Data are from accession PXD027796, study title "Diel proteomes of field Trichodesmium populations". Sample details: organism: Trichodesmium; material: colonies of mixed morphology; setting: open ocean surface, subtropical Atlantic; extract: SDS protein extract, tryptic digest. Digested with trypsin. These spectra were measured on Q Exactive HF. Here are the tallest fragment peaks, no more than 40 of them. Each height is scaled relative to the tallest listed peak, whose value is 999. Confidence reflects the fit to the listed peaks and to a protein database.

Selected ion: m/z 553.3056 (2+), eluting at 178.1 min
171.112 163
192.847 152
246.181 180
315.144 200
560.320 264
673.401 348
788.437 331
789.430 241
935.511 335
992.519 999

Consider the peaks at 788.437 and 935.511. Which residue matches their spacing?
Difference 147.074, in line with phenylalanine (F) (residue mass 147.068).

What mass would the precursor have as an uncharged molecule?
The expression (m/z − 1.00728) × 2 evaluates to 1104.597 Da.

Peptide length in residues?
Residues: 9.

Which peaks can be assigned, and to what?
246.181 y(2) +VK | 560.320 y(4) +WQ | 673.401 y(5) +L | 788.437 y(6) +D | 935.511 y(7) +F | 992.519 y(8) +G | 171.112 b(2) +LG | 315.144 WQ internal

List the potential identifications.
LGFDLWQVK [near certain]

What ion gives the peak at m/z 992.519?
m/z 992.519 corresponds to y(8), i.e. the last 8 residues (GFDLWQVK), charge 1+.

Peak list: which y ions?
y2, y4, y5, y6, y7 and y8.

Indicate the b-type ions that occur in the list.
b2.